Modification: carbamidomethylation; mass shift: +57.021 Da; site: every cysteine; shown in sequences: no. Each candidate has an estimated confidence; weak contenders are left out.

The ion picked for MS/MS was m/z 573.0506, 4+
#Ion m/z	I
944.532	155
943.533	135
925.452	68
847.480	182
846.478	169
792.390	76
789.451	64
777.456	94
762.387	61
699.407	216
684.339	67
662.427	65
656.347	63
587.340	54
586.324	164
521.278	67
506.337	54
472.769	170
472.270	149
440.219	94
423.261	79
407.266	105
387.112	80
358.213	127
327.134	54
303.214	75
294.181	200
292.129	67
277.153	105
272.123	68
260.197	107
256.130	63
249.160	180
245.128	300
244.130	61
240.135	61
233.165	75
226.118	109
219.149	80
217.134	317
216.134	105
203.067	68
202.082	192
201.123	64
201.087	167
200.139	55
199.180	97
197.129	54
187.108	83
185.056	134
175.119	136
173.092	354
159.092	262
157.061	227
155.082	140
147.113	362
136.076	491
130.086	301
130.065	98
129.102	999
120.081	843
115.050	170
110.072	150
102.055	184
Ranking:
1. SNSDVFSKYQLDKDGVVLFK: 0.90
Modifications: none
Formula: C104H161N25O33
Calculated mass: 2288.1689 Da
Matched intensity: 41%
Protein's organism: Homo sapiens
Marked peaks:
- 147.113: y1
- 294.181: y2
- 407.266: y3
- 506.337: y4
- 662.427: y6
- 777.456: y7
- 943.533: y16^2
- 202.082: b2
- 129.102: y1-H2O
- 130.086: y1-NH3
- 277.153: y2-NH3
- 185.056: b2-NH3
- 387.112: b4-NH3
- 272.123: int DGV
- 120.081: imm(F)
- 136.076: imm(Y)

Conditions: Origin (species): Homo sapiens. Sample details: material: primary fibroblasts; treatment: untreated control; extract: cytoplasmic fraction; method: LC-MS/MS data-dependent, Q Exactive, label-free. Fragmentation: HCD.